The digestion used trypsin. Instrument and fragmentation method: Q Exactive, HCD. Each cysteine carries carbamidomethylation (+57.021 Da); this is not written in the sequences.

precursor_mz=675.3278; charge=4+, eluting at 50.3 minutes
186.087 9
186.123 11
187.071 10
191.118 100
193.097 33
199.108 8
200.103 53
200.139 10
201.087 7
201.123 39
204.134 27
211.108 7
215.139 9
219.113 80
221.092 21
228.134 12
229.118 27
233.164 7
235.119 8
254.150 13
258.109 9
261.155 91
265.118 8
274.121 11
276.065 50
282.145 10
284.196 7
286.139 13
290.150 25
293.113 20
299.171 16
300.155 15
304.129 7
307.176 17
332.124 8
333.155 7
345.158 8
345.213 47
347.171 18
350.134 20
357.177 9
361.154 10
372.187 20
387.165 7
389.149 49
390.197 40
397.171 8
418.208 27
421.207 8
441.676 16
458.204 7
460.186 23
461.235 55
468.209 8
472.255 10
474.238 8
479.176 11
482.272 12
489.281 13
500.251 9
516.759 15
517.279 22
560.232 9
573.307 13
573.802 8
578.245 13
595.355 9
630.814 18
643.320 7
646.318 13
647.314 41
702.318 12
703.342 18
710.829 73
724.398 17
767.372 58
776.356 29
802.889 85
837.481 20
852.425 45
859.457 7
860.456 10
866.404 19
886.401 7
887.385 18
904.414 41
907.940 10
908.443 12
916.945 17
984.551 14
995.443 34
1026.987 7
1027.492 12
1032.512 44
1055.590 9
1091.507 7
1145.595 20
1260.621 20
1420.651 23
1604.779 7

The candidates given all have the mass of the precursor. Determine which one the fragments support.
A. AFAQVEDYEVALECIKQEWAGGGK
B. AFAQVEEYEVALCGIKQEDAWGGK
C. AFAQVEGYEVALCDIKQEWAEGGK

Option C, AFAQVEGYEVALCDIKQEWAEGGK.

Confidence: 99%
Peak identities: 191.118 = a2; 261.155 = y3; 802.889 = y14^2+; 219.113 = b2; 710.829 = y12^2+; 767.372 = y13^2+; 461.235 = y5; 200.103 = int(AQ); 276.065 = int(CD); 389.149 = int(LCD); 852.425 = y15^2+; 1032.512 = y9; 904.414 = y8; 647.314 = y6; 390.197 = y4; 201.123 = int(VE-CO); 995.443 = b9; 193.097 = int(GY-CO); 776.356 = y7; 418.208 = b4; 204.134 = y2; 229.118 = int(VE); 290.150 = b3; 1420.651 = y12; 460.186 = int(ALCD); 517.279 = b5; 221.092 = int(GY); 1260.621 = y11; 293.113 = int(YE); 1145.595 = y10; 372.187 = y4-H2O; 350.134 = int(EGY); 866.404 = b8; 630.814 = y11^2+; 347.171 = int(FAQ); 703.342 = b7; 887.385 = y8-NH3; 916.945 = y16^2+; 299.171 = int(AQV); 516.759 = y9^2+; 300.155 = int(EVA); 286.139 = int(VEG); 489.281 = a5; 646.318 = b6; 908.443 = y16-H2O^2+ 13C; 228.134 = int(QV); 702.318 = y12-NH3^2+; 1027.492 = y18^2+ 13C; 479.176 = int(EGYE); 274.121 = int(LC); 186.123 = y2-H2O; 200.139 = int(QV-CO); 187.071 = int(EG); 282.145 = int(EVA-H2O); 907.940 = y16-H2O^2+; 357.177 = int(QVE); 258.109 = int(QE); 500.251 = b5-NH3; 332.124 = int(EGY-H2O); 345.158 = int(ALC); 265.118 = int(YE-CO); 211.108 = int(VE-H2O); 1026.987 = y18^2+; 387.165 = int(EWA); 886.401 = y8-H2O; 1604.779 = y14; 201.087 = int(AE); 1091.507 = y19^2+; 284.196 = int(VAL)